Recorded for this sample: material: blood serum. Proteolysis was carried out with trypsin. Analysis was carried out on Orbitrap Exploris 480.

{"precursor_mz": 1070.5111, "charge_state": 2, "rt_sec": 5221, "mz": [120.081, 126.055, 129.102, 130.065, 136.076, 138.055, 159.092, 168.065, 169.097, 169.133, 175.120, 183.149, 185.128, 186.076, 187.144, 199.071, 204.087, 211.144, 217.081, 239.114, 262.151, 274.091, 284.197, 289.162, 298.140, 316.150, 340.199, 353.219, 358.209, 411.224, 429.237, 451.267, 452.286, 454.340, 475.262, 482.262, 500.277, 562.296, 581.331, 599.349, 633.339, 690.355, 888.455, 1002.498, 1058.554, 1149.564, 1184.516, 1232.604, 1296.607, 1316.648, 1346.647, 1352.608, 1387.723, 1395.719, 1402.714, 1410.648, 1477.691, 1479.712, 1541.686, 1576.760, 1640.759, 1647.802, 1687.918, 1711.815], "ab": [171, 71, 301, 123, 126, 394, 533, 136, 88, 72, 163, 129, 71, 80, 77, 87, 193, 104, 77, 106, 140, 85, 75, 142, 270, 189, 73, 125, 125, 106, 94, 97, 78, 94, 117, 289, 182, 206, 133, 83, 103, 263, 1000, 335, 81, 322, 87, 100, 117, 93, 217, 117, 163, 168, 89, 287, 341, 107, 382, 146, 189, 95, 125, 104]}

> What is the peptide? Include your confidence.
ESVLAVMNM[Oxidation]FNPTGASSVNR
ID confidence: high, 99%

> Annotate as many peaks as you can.
y1 = 175.120 | y2 = 289.162 | y4 = 475.262 | y5 = 562.296 | y6 = 633.339 | y7 = 690.355 | y9 = 888.455 | y10 = 1002.498 | y11 = 1149.564 | y12 = 1296.607 | y13 = 1410.648 | y14 = 1541.686 | y15 = 1640.759 | y16 = 1711.815 | b2 = 217.081 | b3 = 316.150 | b4 = 429.237 | b5 = 500.277 | b6 = 599.349 | y12-CH4SO = 1232.604 | y13-CH4SO = 1346.647 | y14-CH4SO = 1477.691 | y15-CH4SO = 1576.760 | y16-CH4SO = 1647.802 | b2-H2O = 199.071 | b3-H2O = 298.140 | b4-H2O = 411.224 | b5-H2O = 482.262 | b6-H2O = 581.331 | internal LA = 185.128 | internal VLA = 284.197 | imm F = 120.081

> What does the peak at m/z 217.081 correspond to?
The identity of the m/z 217.081 peak is b2: the first 2 residues (ES), charge 1+.

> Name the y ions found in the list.
y1, y2, y4, y5, y6, y7, y9, y10, y11, y12, y13, y14, y15 and y16.

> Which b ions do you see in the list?
b2, b3, b4, b5 and b6.

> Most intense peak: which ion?
The peak at m/z 888.455 comes from y9, that is, the last 9 residues (PTGASSVNR), charge 1+.